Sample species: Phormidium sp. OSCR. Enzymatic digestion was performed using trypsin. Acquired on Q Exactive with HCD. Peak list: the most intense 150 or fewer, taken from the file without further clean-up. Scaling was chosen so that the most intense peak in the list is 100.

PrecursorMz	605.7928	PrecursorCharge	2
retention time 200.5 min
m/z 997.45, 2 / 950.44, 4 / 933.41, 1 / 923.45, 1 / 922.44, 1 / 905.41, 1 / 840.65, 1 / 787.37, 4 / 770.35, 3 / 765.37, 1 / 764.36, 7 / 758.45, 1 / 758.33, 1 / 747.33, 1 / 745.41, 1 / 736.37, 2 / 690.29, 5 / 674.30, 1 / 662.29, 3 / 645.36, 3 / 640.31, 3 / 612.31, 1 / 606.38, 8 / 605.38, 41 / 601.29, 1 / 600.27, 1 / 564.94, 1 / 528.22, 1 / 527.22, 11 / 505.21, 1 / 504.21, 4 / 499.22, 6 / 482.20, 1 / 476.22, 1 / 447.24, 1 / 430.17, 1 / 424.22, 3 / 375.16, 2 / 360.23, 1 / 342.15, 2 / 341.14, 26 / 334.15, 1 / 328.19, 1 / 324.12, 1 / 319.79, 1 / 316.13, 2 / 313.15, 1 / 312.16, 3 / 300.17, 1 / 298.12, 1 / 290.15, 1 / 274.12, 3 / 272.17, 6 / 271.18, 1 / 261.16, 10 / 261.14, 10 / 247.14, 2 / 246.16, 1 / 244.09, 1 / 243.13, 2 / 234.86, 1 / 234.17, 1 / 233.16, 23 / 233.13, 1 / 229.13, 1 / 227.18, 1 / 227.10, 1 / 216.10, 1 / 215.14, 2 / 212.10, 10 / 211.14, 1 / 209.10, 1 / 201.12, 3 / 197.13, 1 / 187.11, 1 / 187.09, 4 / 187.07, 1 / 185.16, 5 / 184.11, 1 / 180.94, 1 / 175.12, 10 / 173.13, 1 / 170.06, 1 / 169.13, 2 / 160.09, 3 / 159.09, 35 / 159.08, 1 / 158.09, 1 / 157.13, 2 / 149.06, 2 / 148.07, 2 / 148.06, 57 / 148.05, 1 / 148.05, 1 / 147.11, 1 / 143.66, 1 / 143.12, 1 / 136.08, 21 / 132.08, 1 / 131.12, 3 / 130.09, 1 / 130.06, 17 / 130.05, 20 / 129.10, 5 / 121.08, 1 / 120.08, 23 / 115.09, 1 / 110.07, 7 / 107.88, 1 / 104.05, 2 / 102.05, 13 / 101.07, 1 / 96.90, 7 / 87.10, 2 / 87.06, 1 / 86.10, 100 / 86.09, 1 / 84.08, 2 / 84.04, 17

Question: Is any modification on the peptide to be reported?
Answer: None to report.

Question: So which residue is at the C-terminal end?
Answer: The residue is glutamate (E).

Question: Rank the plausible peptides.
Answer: FLYPNEWIE
Posterior probability: 0.95

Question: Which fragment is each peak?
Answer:
  86.10 imm. L/I
  148.06 y1
  159.09 imm. W
  341.14 int PNE
  233.16 a2
  120.08 imm. F
  136.08 imm. Y
  130.05 y1-H2O
  84.04 imm. E-H2O
  102.05 imm. E
  527.22 int PNEW
  261.14 y2
  212.10 int PN
  261.16 b2
  764.36 b6
  272.17 int WI-CO
  787.37 y6
  504.21 int YPNE
  950.44 b7
  640.31 int PNEWI
  770.35 y6-NH3
  160.09 imm. W iso1
  424.22 b3
  87.10 imm. L/I iso1
  375.16 int YPN
  342.15 int PNE iso1
  149.06 y1 iso1
  316.13 int EW
  243.13 y2-H2O
  244.09 int NE
  298.12 int EW-H2O
  933.41 b7-NH3
  528.22 int PNEW iso1
  300.17 int WI
  747.33 b6-NH3
  234.17 a2 iso1
  505.21 int YPNE iso1
  430.17 int NEW
  87.06 imm. N
  121.08 imm. F iso1
  184.11 int PN-CO
  216.10 int NE-CO

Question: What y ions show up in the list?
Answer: y1, y2 and y6.

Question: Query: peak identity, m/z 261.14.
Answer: At m/z 261.14 the ion is y2, which denotes the last 2 residues (IE), charge 1+.